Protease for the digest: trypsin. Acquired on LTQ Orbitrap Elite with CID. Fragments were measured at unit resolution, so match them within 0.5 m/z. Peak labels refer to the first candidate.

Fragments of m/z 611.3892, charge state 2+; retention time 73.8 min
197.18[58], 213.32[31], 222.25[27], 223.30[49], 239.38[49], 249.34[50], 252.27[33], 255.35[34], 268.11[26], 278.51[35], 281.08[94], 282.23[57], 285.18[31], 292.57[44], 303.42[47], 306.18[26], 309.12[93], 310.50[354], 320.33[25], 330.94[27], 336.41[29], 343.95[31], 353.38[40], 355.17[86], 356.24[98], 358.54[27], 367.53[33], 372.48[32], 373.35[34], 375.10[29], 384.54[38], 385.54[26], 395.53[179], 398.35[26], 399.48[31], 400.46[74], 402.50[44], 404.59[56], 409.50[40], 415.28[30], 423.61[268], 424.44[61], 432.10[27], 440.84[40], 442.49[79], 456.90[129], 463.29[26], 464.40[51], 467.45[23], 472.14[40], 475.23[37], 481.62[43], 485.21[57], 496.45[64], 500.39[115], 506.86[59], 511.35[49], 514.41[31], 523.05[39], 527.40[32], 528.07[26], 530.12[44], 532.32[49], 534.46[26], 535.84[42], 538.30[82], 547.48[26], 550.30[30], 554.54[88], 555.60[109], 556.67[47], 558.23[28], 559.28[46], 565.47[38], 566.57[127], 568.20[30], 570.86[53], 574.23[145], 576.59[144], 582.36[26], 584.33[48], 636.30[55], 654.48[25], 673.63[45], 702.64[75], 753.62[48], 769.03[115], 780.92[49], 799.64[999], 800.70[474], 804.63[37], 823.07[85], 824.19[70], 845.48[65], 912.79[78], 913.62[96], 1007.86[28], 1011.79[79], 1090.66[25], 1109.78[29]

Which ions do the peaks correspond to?
255.35: y2-NH3 | 310.50: b3 | 395.53: a4 | 423.61: b4 | 442.49: y4 | 456.90: y8(2+) | 555.60: y5 | 556.67: y5 iso1 | 702.64: y6 | 799.64: y7 | 800.70: y7 iso1 | 912.79: y8 | 1011.79: y9

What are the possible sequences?
LPVLPFLGIPR
Probability correct: 99%

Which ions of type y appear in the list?
y4, y5, y6, y7, y8 and y9.

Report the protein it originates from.
Mediator of RNA polymerase II transcription subunit 14 (MED14, Q9W0P8), residues 916 to 926.

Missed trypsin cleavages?
Count: 0.

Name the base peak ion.
It is y7 at m/z 799.64: the last 7 residues (PFLGIPR), charge 1+.